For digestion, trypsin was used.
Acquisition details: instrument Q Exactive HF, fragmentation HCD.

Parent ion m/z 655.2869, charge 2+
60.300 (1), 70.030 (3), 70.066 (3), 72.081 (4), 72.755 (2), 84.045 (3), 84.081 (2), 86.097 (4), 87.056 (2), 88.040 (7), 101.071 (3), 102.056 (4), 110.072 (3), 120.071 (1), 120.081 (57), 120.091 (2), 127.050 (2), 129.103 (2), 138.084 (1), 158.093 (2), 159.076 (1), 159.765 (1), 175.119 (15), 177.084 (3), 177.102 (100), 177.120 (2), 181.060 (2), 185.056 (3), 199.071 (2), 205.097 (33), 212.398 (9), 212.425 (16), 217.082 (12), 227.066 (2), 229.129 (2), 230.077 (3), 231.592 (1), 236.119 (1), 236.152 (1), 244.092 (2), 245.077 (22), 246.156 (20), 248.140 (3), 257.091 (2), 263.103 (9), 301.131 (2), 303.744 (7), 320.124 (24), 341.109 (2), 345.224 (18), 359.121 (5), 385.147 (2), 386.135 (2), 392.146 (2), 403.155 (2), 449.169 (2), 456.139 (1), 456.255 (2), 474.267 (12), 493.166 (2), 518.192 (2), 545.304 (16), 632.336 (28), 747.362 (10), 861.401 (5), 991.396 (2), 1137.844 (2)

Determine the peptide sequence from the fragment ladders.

The precursor appears at m/z 655.2869 with charge 2+; its neutral mass is 1308.559 Da.

y ladder as read from the C-terminus, with water plus a proton (19.018) as the base:
y1 175.119: +156.101 = R
y2 246.156: +71.037 = A
y3 345.224: +99.068 = V
y4 474.267: +129.043 = E
y5 545.304: +71.037 = A
y6 632.336: +87.032 = S
y7 747.362: +115.026 = D
y8 861.401: +114.039 = N
End of the y ladder to MH+: 448.17 = an unresolved gap

b series, N-terminal residue first, counted from a proton (1.007):
b2 205.097: +204.090 = a gap consistent with F + G
b3 320.124: +115.027 = D
b4 449.169: +129.045 = E

These singly charged ions give only part of the sequence: {204.090}DENDSAEVAR.

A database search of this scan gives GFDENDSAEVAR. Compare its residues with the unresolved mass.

204.090 Da is GF, whose residues add up to 204.090.
Whole peptide: calculated 1308.558 Da, measured 1308.559.

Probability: 99%
Annotation: {"177.102": "a2", "120.081": "F immonium", "205.097": "b2", "632.336": "y6", "320.124": "b3", "245.077": "internal-DE", "246.156": "y2", "345.224": "y3", "545.304": "y5", "175.119": "y1", "217.082": "internal-DE-CO", "474.267": "y4", "747.362": "y7", "263.103": "internal-FD", "88.040": "D immonium", "359.121": "internal-DEN", "861.401": "y8", "72.081": "V immonium", "102.056": "E immonium", "84.045": "E-H2O immonium", "230.077": "internal-ND", "244.092": "internal-EN", "227.066": "internal-DE-H2O", "87.056": "N immonium", "229.129": "y2-NH3", "392.146": "internal-FDE", "449.169": "b4", "341.109": "internal-DEN-H2O", "158.093": "y1-NH3", "456.255": "y4-H2O", "159.076": "internal-SA"}